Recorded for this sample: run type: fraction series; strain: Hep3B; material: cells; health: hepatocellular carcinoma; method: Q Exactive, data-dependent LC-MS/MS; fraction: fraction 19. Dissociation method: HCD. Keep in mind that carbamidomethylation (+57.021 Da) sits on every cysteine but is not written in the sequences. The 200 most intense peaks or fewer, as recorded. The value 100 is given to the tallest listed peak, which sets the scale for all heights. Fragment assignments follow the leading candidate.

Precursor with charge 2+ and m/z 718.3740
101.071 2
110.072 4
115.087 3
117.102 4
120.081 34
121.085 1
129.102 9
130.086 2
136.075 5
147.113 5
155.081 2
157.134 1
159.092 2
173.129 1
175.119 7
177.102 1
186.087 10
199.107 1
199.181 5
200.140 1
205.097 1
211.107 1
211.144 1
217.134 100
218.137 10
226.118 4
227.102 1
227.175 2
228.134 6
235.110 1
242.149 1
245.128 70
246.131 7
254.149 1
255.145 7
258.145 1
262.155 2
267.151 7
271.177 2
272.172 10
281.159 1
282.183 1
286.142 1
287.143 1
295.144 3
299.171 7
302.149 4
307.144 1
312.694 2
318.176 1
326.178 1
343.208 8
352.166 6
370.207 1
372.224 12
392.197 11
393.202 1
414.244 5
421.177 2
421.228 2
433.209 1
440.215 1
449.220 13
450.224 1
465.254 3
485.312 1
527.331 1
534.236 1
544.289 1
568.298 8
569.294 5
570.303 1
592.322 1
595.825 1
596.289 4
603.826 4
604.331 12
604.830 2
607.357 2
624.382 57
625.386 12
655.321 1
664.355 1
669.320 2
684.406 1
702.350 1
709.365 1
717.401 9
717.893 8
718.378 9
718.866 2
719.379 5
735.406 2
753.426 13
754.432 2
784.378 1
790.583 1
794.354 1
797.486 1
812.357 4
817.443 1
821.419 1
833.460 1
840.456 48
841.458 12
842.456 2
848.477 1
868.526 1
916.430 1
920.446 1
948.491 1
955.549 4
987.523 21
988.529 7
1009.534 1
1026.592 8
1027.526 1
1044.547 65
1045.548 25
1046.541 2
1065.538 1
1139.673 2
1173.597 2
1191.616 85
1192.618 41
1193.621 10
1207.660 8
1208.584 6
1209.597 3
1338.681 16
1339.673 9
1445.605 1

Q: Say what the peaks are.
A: imm(F) = 120.081 | imm(F) M+1 = 121.085 | y1 = 175.119 | int. FG-CO = 177.102 | int. EP-CO = 199.107 | int. FG = 205.097 | int. PL = 211.144 | a2 = 217.134 | a2 M+1 = 218.137 | int. EP = 227.102 | int. FS = 235.110 | b2 = 245.128 | b2 M+1 = 246.131 | y2-NH3 = 255.145 | int. FF-CO = 267.151 | y2 = 272.172 | int. PLA = 282.183 | int. FF = 295.144 | y6++ = 312.694 | y3-NH3 = 326.178 | y3 = 343.208 | int. FFG = 352.166 | b3 = 392.197 | b3 M+1 = 393.202 | y4 = 414.244 | b4 = 449.220 | b4 M+1 = 450.224 | y5 = 527.331 | b5 = 596.289 | y6-NH3 = 607.357 | y6 = 624.382 | y6 M+1 = 625.386 | p-H2O++ = 709.365 | y7-H2O = 735.406 | y7 = 753.426 | y7 M+1 = 754.432 | b7-H2O = 794.354 | b7 = 812.357 | y8 = 840.456 | y8 M+1 = 841.458 | y8 M+2 = 842.456 | y9 = 987.523 | y9 M+1 = 988.529 | y10-NH3 = 1027.526 | y10 = 1044.547 | y10 M+1 = 1045.548 | y11-H2O = 1173.597 | y11 = 1191.616 | y11 M+1 = 1192.618 | y11 M+2 = 1193.621 | y12 = 1338.681 | y12 M+1 = 1339.673

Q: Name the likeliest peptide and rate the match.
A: {"PFFGFSEPLAAPR": "99%"}

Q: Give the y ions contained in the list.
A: y1, y2, y3, y4, y5, y6, y7, y8, y9, y10, y11 and y12.

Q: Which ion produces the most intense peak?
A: The peak at m/z 217.134 is assigned to a2, which represents the first 2 residues (PF), charge 1+, minus CO.

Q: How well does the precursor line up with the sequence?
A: From the calculated m/z, 718.3721, an error of +2.7 ppm follows.

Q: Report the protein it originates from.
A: Ubiquitin-like modifier-activating enzyme 1 (UBA1, P22314), residues 932 to 944.